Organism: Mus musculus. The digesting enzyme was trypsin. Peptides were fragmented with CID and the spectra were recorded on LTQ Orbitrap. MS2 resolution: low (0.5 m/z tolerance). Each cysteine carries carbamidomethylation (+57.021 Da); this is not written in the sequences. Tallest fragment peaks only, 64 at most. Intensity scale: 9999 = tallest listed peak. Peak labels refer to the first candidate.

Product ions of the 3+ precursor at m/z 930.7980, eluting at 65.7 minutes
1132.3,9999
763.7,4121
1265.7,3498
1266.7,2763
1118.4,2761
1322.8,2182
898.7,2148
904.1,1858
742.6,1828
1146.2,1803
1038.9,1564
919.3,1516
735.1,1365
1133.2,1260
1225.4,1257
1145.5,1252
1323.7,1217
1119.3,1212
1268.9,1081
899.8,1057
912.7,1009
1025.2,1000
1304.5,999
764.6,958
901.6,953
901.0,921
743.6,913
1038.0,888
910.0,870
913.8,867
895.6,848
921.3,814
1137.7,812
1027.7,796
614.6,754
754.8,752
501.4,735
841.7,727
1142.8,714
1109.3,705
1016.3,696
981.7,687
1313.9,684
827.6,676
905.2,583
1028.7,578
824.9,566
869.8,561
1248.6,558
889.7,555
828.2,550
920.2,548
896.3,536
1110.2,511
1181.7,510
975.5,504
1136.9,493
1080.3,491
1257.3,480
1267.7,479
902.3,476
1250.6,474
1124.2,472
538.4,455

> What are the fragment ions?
[(501.4, "y4"), (614.6, "y5 +L"), (742.6, "y6 +Q"), (841.7, "y7 +V"), (898.7, "y8 +G"), (1027.7, "y9 +E"), (1142.8, "y10 +D"), (735.1, "y13 2+ +PQT"), (763.7, "y14 2+ +G"), (827.6, "y15 2+ +Q"), (1038.0, "y18 2+ +NCF"), (1118.4, "y19 2+ +C"), (1225.4, "y21 2+ +TI"), (1137.7, "b9"), (1265.7, "b10 +Q"), (1025.2, "b18 2+"), (538.4, "b5-H2O"), (1248.6, "b10-NH3"), (1257.3, "b22-H2O 2+"), (1322.8, "b11 or b23 2+"), (743.6, "y6 isotope"), (899.8, "y8 isotope"), (1028.7, "y9 isotope"), (1266.7, "b10 isotope")]

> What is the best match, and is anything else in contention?
- IVETICNCFQGPQTDEGVQLQIIK | 0.99

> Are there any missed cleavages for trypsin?
Zero.

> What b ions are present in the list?
b9, b10 and b18.

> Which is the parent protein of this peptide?
Brefeldin A-inhibited guanine nucleotide-exchange protein 2 (Arfgef2, A2A5R2), residues 118 to 141.

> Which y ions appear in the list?
y4, y5, y6, y7, y8, y9, y10, y13, y14, y15, y18, y19 and y21.